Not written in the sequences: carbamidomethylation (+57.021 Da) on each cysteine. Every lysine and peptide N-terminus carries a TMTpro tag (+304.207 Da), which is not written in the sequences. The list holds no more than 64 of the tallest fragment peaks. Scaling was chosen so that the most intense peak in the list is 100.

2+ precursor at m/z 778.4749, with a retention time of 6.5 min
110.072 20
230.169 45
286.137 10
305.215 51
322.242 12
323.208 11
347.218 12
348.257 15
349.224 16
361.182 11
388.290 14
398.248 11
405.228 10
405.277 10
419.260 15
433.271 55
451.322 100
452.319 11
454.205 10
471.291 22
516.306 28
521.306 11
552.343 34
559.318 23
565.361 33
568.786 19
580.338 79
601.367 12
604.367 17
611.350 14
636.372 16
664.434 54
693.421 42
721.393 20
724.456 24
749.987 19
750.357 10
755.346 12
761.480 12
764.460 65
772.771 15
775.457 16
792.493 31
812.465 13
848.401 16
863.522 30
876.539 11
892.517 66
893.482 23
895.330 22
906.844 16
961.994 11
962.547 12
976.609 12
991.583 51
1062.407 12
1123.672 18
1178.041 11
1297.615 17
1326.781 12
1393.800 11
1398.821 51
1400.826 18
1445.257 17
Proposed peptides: {"QFLAQVNK": 0.99}
PTMs: only the fixed ones
Chemical formula: C59[13C]14H120N14[15N]4O18
Monoisotopic mass: 1554.9379 Da
Share of listed intensity explained: 49%
Backbone bonds with an ion: 7 of 7
Source protein: 2'-5'-oligoadenylate synthase 3 (OAS3, Q9Y6K5)
Neutral mass: 1554.935 Da
Order taken from the database: none
Fragment matches:
tag ion: 305.215
a1+: 405.277
b1+: 433.271
y1+: 451.322
a2+: 552.343
y2+: 565.361
b2+: 580.338
y3+: 664.434
b3+: 693.421
b4+: 764.460
y4-NH3+: 775.457
y4+: 792.493
y5+: 863.522
b5+: 892.517
y6+: 976.609
b6+: 991.583
y7+: 1123.672

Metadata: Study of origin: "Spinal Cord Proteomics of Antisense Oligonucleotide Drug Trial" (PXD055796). Taxonomy: Homo sapiens. Recorded for this sample: run type: fraction series; material: spinal cord tissue; extract: high-pH reversed-phase peptide fraction; fraction: 24. The proteins had been digested by trypsin. Spectra were recorded on Orbitrap Astral using HCD fragmentation.